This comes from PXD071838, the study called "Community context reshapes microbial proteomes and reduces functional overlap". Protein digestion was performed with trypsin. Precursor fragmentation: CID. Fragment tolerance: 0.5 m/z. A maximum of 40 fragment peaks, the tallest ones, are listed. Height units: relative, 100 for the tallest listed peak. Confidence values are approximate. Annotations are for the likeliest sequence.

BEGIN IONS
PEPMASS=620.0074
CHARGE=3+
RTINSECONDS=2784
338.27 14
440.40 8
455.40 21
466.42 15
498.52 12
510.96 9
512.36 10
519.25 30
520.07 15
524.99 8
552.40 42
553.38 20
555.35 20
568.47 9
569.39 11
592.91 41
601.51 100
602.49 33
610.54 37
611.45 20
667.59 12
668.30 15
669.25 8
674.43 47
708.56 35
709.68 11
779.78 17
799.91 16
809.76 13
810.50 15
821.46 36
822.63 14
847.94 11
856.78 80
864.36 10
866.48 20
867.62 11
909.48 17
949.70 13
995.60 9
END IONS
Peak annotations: 674.43 -> y7, 821.46 -> y8 +F, 949.70 -> y9 +Q, 524.99 -> y10++ +V, 810.50 -> b8, 909.48 -> b9 +V, 455.40 -> b9++, 519.25 -> b10++ +Q, 592.91 -> b11++ +F, 799.91 -> b16++, 856.78 -> b17++ +I, 466.42 -> y9-H2O++, 555.35 -> a5, 822.63 -> y8 M+1
Peptide call: LEKPDGAVVQFGGQTAIK
How sure: 90%
Runners-up: none
PTMs: none; Explained intensity: 42%; Bonds covered: 6 of 17; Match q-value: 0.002; Observed mass: 1857.000 Da